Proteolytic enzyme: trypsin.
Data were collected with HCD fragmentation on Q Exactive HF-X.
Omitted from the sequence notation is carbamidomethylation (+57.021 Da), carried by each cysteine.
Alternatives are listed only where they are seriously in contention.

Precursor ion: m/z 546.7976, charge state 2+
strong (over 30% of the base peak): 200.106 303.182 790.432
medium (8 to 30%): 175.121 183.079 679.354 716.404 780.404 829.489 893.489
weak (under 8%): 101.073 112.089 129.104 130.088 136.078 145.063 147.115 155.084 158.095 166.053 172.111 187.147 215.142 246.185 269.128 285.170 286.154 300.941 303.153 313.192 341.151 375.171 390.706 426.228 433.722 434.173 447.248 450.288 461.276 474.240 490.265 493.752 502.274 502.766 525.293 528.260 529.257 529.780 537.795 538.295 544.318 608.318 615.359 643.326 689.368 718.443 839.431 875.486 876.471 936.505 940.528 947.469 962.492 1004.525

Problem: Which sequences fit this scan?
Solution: AQLTAM[Oxidation]NTVK (high, 99%)

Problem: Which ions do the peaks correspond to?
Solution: 101.073: imm(Q); 129.104: y1-H2O; 130.088: y1-NH3; 147.115: y1; 172.111: a2; 183.079: b2-NH3; 200.106: b2; 246.185: y2; 313.192: b3; 390.706: y7^2; 434.173: int. TAM[Oxidation]N; 447.248: y8^2; 461.276: y4; 502.274: y9-H2O^2; 502.766: y9-NH3^2; 537.795: parent-H2O^2; 538.295: parent-H2O^2 iso1; 544.318: y5-CH4SO; 608.318: y5; 615.359: y6-CH4SO; 679.354: y6; 716.404: y7-CH4SO; 780.404: y7; 829.489: y8-CH4SO; 875.486: y8-H2O; 876.471: y8-NH3; 893.489: y8; 1004.525: y9-NH3

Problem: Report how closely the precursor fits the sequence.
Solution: The computed m/z is 546.7895; the error is therefore +14.8 ppm.

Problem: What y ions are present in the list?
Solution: y1, y2, y4, y5, y6, y7 and y8.